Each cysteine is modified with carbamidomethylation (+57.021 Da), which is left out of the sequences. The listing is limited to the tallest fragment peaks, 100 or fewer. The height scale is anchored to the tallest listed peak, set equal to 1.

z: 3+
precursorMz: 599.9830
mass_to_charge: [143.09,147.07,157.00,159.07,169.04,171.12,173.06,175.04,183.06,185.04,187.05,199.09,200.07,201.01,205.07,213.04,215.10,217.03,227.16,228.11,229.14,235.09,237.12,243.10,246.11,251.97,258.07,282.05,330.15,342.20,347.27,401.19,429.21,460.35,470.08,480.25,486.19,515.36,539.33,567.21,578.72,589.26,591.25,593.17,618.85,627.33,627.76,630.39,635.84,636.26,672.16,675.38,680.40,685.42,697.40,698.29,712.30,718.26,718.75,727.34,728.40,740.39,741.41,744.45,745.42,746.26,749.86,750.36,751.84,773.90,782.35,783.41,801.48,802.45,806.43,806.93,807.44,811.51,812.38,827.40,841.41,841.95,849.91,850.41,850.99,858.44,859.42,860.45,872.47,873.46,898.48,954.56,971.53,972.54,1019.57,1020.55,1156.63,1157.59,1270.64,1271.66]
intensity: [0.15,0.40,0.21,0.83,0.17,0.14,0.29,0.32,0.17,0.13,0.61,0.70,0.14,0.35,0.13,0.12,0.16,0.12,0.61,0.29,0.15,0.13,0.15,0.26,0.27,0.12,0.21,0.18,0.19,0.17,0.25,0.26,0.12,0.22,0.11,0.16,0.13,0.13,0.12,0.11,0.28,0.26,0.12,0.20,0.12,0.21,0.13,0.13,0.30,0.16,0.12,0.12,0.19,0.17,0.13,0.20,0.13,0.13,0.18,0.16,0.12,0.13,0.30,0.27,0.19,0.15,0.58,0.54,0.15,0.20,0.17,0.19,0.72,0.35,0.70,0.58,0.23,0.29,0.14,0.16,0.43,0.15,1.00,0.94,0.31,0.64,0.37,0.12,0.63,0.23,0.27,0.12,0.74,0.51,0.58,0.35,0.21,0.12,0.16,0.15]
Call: not identified

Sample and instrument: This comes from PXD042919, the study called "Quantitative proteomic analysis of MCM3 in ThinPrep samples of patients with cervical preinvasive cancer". The sample is from Homo sapiens. The sample: material: cervical cytology cells (ThinPrep liquid-based sample); method: Orbitrap Fusion, DDA. Digested with trypsin. Fragment m/z values are accurate only to about 0.5.